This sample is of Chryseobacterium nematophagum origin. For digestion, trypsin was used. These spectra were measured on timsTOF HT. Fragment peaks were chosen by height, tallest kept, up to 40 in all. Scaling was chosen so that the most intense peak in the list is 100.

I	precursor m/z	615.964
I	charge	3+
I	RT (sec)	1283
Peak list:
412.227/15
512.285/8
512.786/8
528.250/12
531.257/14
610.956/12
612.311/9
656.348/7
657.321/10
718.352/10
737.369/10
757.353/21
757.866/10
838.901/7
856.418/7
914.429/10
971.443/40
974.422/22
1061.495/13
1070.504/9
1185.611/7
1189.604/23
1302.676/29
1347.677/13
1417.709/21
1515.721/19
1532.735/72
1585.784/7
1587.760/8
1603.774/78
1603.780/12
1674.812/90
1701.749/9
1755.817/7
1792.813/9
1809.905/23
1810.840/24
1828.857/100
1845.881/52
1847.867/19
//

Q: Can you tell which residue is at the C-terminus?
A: Residue: arginine (R).

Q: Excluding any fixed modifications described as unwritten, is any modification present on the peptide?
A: None.

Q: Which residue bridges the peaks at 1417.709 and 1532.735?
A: It works out to 115.026, which fits aspartate (D) (residue mass 115.027).

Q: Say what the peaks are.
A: y4 (528.250); y5 (656.348); y7 (914.429); y9 (1189.604); y10 (1302.676); y11 (1417.709); y12 (1532.735); y13 (1603.774); y14 (1674.812); b10 (1061.495); b10++ (531.257); y12-NH3 (1515.721); y12-H2O++ (757.866); y13-H2O (1585.784); precursor (1845.881)

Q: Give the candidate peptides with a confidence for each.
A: GNAADDIKFEEKDHTR
Certainty: near certain, 99%

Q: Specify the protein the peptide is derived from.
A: Thiol-activated cytolysin (D1631_06400, A0A3M7L8Z7), residues 453 to 468.

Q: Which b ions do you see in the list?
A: b10.

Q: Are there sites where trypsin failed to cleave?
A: 2 in total, after K8 and K12.

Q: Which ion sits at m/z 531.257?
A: What appears at m/z 531.257 is b10++, namely the first 10 residues (GNAADDIKFE), charge 2+.